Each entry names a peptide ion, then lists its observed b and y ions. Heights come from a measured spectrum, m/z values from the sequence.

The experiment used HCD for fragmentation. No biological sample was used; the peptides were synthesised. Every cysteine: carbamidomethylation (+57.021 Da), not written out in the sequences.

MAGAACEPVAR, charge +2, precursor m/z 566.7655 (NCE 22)
802.388|1.000 <y7+>
930.446|0.950 <y9+>
731.350|0.940 <y6+>
203.085|0.490 <b2+>
465.727|0.490 <y9++>
331.143|0.420 <b4+>
442.277|0.410 <y4+>
501.245|0.310 <y10++>
402.181|0.300 <b5+>
571.320|0.290 <y5+>
260.106|0.280 <b3+>
1001.483|0.200 <y10+>
873.425|0.150 <y8+>
401.697|0.140 <y7++>
691.254|0.140 <b7+>
562.211|0.080 <b6+>
175.119|0.070 <y1+>
246.156|0.050 <y2+>
366.179|0.030 <y6++>
437.216|0.030 <y8++>
958.412|0.020 <b10+>

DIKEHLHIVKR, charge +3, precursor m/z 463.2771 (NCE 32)
580.357|1.000 <y9++>
515.366|0.420 <y4+>
516.309|0.370 <y8++>
451.788|0.320 <y7++>
402.282|0.310 <y3+>
652.425|0.310 <y5+>
326.716|0.270 <y5++>
175.119|0.240 <y1+>
765.509|0.140 <y6+>
383.258|0.080 <y6++>
437.233|0.080 <b7++>
623.315|0.080 <b5+>
303.214|0.070 <y2+>
736.399|0.060 <b6+>
229.118|0.050 <b2+>
902.568|0.050 <y7+>
258.187|0.030 <y4++>
486.256|0.030 <b4+>
312.161|0.020 <b5++>
493.775|0.020 <b8++>
636.899|0.020 <y10++>
1031.611|0.020 <y8+>
357.213|0.010 <b3+>
873.458|0.010 <b7+>

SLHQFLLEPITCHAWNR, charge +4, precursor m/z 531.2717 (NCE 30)
577.780|1.000 <y9++>
726.393|0.350 <b6+>
385.522|0.290 <y9+++>
472.711|0.290 <y7++>
944.416|0.260 <y7+>
613.309|0.240 <b5+>
529.253|0.170 <y8++>
546.278|0.160 <y4+>
839.477|0.160 <b7+>
683.337|0.140 <y5+>
466.241|0.100 <b4+>
843.368|0.100 <y6+>
175.119|0.080 <y1+>
338.182|0.070 <b3+>
342.172|0.070 <y5++>
475.241|0.070 <y3+>
698.843|0.060 <y11++>
201.123|0.030 <b2+>
422.188|0.030 <y6++>
968.520|0.030 <b8+>
1154.552|0.030 <y9+>
289.162|0.020 <y2+>
363.700|0.020 <b6++>
1057.500|0.020 <y8+>

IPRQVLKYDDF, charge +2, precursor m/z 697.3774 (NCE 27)
614.838|1.000 <b10++>
557.324|0.730 <b9++>
835.551|0.590 <b7+>
707.456|0.530 <b6+>
499.811|0.450 <b8++>
640.835|0.330 <y10++>
687.298|0.200 <y5+>
166.086|0.190 <y1+>
594.372|0.180 <b5+>
281.113|0.130 <y2+>
559.203|0.120 <y4+>
418.279|0.100 <b7++>
998.615|0.090 <b8+>
800.383|0.080 <y6+>
367.245|0.050 <b3+>
1280.663|0.050 <y10+>
396.140|0.040 <y3+>
592.309|0.040 <y9++>
211.144|0.020 <b2+>

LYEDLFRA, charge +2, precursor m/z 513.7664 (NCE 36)
750.378|1.000 <y6+>
506.309|0.520 <y4+>
913.441|0.470 <y7+>
621.336|0.440 <y5+>
393.224|0.120 <y3+>
277.155|0.100 <b2+>
246.156|0.060 <y2+>
521.224|0.010 <b4+>

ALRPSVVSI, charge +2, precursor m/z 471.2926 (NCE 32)
624.383|1.000 <b6+>
219.134|0.960 <y2+>
723.451|0.950 <b7+>
132.102|0.480 <y1+>
810.483|0.350 <b8+>
341.230|0.200 <b3+>
525.314|0.120 <b5+>
405.745|0.050 <b8++>
362.229|0.030 <b7++>
757.457|0.030 <y7+>
185.128|0.020 <b2+>
312.695|0.020 <b6++>
318.202|0.020 <y3+>

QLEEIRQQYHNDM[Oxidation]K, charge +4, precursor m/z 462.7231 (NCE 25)
536.247|1.000 <y12+++>
493.233|0.600 <y11+++>
450.219|0.571 <y10+++>
294.148|0.400 <y2+>
573.942|0.171 <y13+++>
412.524|0.143 <y9+++>
147.113|0.086 <y1+>
523.218|0.086 <y4+>
567.927|0.086 <b13+++>
660.277|0.057 <y5+>
674.825|0.057 <y10++>
330.642|0.029 <y5++>
739.346|0.029 <y11++>

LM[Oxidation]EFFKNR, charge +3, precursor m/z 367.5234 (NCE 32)
564.325|1.000 <y4+>
417.257|0.790 <y3+>
711.394|0.710 <y5+>
289.162|0.700 <y2+>
175.119|0.390 <y1+>
356.200|0.280 <y5++>
282.666|0.150 <y4++>
840.436|0.150 <y6+>
494.239|0.110 <y7++>
261.127|0.090 <b2+>
390.169|0.090 <b3+>
420.722|0.080 <y6++>
209.132|0.040 <y3++>

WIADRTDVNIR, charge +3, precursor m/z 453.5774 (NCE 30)
530.281|1.000 <y9++>
586.823|0.790 <y10++>
437.249|0.160 <y7++>
501.314|0.110 <y4+>
494.762|0.090 <y8++>
175.119|0.060 <y1+>
402.246|0.040 <y3+>
717.389|0.030 <y6+>
288.203|0.020 <y2+>
300.171|0.020 <b2+>
616.341|0.020 <y5+>